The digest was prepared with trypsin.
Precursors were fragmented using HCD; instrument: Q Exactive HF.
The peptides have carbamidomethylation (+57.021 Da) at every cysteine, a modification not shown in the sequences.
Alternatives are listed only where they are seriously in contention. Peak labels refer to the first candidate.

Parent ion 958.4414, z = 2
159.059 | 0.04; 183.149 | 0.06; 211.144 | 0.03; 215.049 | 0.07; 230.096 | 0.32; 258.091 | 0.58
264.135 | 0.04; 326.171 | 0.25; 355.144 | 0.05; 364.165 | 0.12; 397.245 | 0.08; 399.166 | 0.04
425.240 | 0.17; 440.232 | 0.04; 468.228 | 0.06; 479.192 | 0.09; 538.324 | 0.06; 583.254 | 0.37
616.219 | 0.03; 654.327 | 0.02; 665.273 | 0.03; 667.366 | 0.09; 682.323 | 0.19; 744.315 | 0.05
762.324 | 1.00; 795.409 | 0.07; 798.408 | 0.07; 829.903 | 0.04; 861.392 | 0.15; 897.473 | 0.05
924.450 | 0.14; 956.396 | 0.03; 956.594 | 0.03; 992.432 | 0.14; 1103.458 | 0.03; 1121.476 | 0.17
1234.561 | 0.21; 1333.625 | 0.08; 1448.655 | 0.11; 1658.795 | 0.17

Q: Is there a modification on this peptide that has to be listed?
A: Affirmative: an acetaldehyde adduct on the N-terminus.

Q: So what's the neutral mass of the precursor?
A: Multiplying (m/z − 1.00728) by 2 gives a neutral mass of 1914.868 Da.

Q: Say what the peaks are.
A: y3 364.165; y4 479.192; y5 665.273; y6 762.324; y7 861.392; y8 992.432; y9 1121.476; y10 1234.561; y11 1333.625; y12 1448.655; y14 1658.795; y14 2+ 829.903; b2 258.091; b3 355.144; b4 468.228; b5 583.254; b6 682.323; b7 795.409; b8 924.450; y6-H2O 744.315; y9-H2O 1103.458; a2 230.096; a4 440.232; a6 654.327; int. PL-CO 183.149; int. PL 211.144; int. PLD 326.171; int. PWD 399.166; int. PLDV 425.240; int. PLDVL 538.324; int. PWDGC 616.219; int. PLDVLE 667.366

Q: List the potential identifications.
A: (+26)-ACPLDVLEMVPWDGCK [90%]

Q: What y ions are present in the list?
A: y3, y4, y5, y6, y7, y8, y9, y10, y11, y12 and y14.